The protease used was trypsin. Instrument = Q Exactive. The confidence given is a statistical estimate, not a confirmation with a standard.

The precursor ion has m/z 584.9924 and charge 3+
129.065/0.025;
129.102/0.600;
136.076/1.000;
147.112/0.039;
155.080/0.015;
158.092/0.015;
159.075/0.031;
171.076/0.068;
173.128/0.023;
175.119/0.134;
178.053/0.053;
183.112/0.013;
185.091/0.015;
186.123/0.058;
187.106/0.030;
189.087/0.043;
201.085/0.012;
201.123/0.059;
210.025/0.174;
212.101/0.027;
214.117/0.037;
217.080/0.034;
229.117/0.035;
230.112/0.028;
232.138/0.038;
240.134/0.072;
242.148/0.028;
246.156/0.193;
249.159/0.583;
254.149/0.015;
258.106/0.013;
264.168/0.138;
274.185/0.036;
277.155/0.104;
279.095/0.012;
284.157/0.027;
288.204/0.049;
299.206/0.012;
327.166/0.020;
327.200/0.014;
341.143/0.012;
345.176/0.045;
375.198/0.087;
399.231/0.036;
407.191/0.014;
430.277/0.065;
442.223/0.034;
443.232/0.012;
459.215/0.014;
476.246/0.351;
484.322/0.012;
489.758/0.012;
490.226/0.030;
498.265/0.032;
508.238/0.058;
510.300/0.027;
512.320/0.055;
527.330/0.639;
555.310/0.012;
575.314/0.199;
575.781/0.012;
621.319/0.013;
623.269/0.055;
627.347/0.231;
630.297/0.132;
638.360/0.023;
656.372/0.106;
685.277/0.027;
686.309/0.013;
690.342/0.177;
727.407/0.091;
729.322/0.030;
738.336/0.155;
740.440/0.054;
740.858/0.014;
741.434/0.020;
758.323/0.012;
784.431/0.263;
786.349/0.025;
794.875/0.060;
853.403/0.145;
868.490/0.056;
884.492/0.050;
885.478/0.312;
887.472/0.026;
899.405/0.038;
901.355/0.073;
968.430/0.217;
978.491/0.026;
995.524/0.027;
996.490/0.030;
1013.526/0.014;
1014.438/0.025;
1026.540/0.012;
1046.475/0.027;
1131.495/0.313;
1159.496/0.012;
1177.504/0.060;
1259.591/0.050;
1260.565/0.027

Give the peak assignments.
| m/z | ion |
|---|---|
| 175.119 | y1 |
| 274.185 | y2 |
| 430.277 | y4 |
| 527.330 | y5 |
| 264.168 | y5^2 |
| 656.372 | y6 |
| 727.407 | y7 |
| 784.431 | y8 |
| 885.478 | y9 |
| 1013.526 | y10 |
| 621.319 | y12^2 |
| 186.123 | b2 |
| 399.231 | b5 |
| 512.320 | b6 |
| 627.347 | b7 |
| 740.440 | b8 |
| 868.490 | b9 |
| 158.092 | y1-NH3 |
| 510.300 | y5-NH3 |
| 638.360 | y6-H2O |
| 995.524 | y10-H2O |
| 498.265 | y10-H2O^2 |
| 555.310 | y11-NH3^2 |
| 484.322 | a6 |
| 212.101 | TGA-H2O internal |
| 214.117 | GGV internal |
| 230.112 | TGA internal |
| 254.149 | PGV internal |
| 258.106 | GAE internal |
| 327.200 | GGVI internal |

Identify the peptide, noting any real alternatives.
GKGGVIDIQTGAEPGVVR, confident
Probably mixed in: YLSEKYDYDVTEAR (3+), giving y2 246.156, b2 277.155, y3 375.198, y4 476.246, y5 575.314, y6 690.342, y7 853.403, y8 968.430, y9 1131.495, b9 1177.504, y10 1259.591